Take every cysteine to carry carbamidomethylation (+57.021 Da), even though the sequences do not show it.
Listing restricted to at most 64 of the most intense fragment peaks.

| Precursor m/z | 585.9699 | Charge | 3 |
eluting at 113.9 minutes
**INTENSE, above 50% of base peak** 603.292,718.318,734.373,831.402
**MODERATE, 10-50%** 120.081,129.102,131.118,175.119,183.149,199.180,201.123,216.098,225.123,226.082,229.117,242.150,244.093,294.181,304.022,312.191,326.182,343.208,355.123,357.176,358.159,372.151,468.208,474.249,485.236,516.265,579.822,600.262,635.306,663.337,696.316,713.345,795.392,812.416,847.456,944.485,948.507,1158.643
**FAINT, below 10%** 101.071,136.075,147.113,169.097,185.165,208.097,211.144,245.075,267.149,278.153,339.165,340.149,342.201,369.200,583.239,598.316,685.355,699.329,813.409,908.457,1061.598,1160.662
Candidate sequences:
1. NEQIDIVIIDEMPAR: almost certain
Error: +0.3 ppm; Share of listed intensity explained: 59%; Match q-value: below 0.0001; Neutral mass: 1754.888 Da; Order not shown by the fragments: N1-E2, P13-A14
Ion assignments: 718.318: y6, 831.402: y7, 603.292: y5, 474.249: y4, 244.093: b2, 343.208: y3, 372.151: b3, 944.485: y8, 600.262: b5, 326.182: y3-NH3, 357.176: int(QID), 713.345: b6, 485.236: b4, 175.119: y1, 812.416: b7, 229.117: y4-NH3++, 355.123: b3-NH3, 226.082: b2-H2O, 216.098: a2, 358.159: int(IDE), 468.208: b4-NH3, 795.392: b7-NH3, 696.316: b6-NH3, 340.149: int(IDE-H2O), 342.201: int(IDI), 245.075: int(DE), 583.239: b5-NH3, 685.355: a6, 169.097: int(PA), 101.071: Q immonium
Further peaks fit a co-eluting peptide: LQNELPLTIAFFHGR/3 at m/z 585.99, with 242.150: b2, 369.200: y3, 516.265: y4, 598.316: b5, 663.337: y5, 734.373: y6, 847.456: y7, 948.507: y8, 1158.643: y10

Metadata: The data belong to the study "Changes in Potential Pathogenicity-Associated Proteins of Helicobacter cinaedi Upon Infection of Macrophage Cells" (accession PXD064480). Species of origin: Helicobacter cinaedi CCUG 18818 = ATCC BAA-847. Sample details: strain: ATCC BAA-847. Digestion of the proteins employed trypsin. Measured on Q Exactive HF.